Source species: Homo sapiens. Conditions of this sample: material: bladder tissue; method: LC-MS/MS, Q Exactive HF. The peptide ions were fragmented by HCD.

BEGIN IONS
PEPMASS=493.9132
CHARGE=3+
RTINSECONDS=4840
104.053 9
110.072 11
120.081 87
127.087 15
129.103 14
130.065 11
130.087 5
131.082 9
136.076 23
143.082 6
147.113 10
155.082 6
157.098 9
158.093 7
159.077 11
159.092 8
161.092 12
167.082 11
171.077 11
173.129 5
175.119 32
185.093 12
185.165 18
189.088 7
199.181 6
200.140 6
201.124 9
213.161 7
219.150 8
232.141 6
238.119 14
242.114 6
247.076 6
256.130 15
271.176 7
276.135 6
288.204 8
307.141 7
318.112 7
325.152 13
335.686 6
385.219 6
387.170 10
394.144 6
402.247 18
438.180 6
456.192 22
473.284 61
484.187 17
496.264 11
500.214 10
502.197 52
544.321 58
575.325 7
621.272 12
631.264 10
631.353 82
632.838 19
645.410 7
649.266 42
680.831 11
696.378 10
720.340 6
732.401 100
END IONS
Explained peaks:
175.119	y(1)
288.204	y(2)
402.247	y(3)
473.284	y(4)
544.321	y(5)
631.353	y(6)
732.401	y(7)
185.093	b(2)
256.130	b(3)
387.170	b(4)
502.197	b(5)
649.266	b(6)
158.093	y(1)-NH3
271.176	y(2)-NH3
385.219	y(3)-NH3
167.082	b(2)-H2O
238.119	b(3)-H2O
484.187	b(5)-H2O
157.098	a(2)
621.272	a(6)
131.082	internal SA-CO
143.082	internal AA
159.077	internal SA
161.092	internal TS-CO
171.077	internal TS-H2O
173.129	internal VT-CO
189.088	internal TS
201.124	internal VT
247.076	internal MD
318.112	internal AMD
394.144	internal MDF
104.053	M immonium
120.081	F immonium
Leading candidate: PSAMDFVTSAANLR - confident, 99%
Modifications: none; Molecular formula: C63H102N18O21S; Theoretical neutral mass: 1478.7188 Da; Cleavages seen: 12 of 13; Source protein: SUMO-activating enzyme subunit 2 (UBA2, Q9UBT2); Organism: Homo sapiens; Observed mass: 1478.718 Da; Residues whose order the peaks leave open: P1-S2